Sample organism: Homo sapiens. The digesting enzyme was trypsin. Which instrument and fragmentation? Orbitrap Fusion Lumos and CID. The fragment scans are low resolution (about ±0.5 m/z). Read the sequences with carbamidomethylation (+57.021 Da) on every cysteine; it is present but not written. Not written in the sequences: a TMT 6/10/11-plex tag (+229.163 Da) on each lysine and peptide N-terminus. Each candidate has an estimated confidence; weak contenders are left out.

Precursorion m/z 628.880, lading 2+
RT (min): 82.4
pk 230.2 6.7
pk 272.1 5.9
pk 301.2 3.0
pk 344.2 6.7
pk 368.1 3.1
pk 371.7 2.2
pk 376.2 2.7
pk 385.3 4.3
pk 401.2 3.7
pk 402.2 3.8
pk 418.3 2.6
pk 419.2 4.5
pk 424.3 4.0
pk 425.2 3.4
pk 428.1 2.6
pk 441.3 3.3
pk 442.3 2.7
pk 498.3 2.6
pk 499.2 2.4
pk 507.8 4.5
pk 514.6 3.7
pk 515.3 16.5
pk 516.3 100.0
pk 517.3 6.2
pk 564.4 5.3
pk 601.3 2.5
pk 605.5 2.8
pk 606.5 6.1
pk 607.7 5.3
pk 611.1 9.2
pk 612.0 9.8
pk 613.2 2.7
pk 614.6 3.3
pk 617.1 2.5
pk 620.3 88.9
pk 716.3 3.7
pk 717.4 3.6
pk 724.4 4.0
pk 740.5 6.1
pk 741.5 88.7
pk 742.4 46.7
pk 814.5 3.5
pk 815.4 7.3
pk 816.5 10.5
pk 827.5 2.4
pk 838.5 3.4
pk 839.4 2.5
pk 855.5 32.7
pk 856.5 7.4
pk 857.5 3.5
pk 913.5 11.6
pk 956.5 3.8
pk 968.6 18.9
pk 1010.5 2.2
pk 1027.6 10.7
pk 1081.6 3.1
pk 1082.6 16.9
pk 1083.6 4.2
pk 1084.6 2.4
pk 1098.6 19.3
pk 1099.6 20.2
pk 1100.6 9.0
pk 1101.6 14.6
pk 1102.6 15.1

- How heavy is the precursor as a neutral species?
  It comes to 1255.745 Da, via (m/z − 1.00728) × 2.

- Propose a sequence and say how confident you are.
  NGDILLLNR
Assignment confidence: almost certain

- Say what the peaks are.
  402.2 y3
515.3 y4
741.5 y6
913.5 y8
344.2 b1
401.2 b2
516.3 b3
855.5 b6
968.6 b7
1082.6 b8
272.1 y2-NH3
385.3 y3-NH3
601.3 a4
827.5 a6
620.3 prec-H2O++
517.3 b3 isotope
1083.6 b8 isotope